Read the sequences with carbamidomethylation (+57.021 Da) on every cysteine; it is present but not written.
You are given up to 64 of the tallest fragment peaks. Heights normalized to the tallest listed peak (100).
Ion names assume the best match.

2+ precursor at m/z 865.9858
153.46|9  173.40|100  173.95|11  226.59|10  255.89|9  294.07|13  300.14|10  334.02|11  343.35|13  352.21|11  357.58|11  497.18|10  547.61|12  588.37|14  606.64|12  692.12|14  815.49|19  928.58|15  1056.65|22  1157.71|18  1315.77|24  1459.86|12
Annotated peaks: 588.37 (y5) | 815.49 (y7) | 928.58 (y8) | 1056.65 (y9) | 1157.71 (y10) | 1315.77 (y12)
Peptide matches:
#1 IASGSGTTQLQVNTLLK: probable
Calculated monoisotopic mass: 1729.9574 Da
Error: -0.2 ppm
Matched intensity: 29%

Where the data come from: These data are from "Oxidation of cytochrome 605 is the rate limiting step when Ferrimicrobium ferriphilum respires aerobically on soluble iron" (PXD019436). The origin of the sample is Ferrimicrobium acidiphilum DSM 19497. Sample conditions: run type: fraction series; strain: DSM 19497; material: cells; fraction: basic reverse phase fraction 02. The proteins had been digested by trypsin. MS2 spectra: HCD, acquired on Orbitrap Fusion.